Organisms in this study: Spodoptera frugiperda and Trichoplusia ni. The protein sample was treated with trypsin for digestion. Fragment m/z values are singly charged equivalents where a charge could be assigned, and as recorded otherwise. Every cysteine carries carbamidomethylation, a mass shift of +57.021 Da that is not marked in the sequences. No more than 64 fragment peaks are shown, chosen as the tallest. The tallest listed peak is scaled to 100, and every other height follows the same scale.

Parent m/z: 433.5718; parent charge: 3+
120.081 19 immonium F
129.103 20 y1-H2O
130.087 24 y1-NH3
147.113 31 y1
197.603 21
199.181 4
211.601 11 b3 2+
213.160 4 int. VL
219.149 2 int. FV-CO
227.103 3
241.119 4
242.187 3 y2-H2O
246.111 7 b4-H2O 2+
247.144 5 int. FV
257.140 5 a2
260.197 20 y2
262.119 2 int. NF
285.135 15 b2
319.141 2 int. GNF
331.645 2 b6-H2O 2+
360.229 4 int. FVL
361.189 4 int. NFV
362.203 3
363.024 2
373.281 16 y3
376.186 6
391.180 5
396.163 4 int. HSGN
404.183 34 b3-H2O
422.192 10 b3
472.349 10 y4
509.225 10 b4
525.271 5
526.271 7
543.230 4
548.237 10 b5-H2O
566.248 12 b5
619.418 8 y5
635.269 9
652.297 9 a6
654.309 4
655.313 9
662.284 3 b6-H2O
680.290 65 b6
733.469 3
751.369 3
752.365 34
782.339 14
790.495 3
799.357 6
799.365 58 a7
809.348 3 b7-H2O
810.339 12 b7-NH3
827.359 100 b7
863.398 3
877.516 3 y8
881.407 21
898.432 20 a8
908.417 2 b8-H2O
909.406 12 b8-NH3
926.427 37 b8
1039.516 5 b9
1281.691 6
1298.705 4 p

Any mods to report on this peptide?
No, nothing to report.

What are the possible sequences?
HFHSGNFVLLK [very high]

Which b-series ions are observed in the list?
b2, b3, b4, b5, b6, b7, b8 and b9.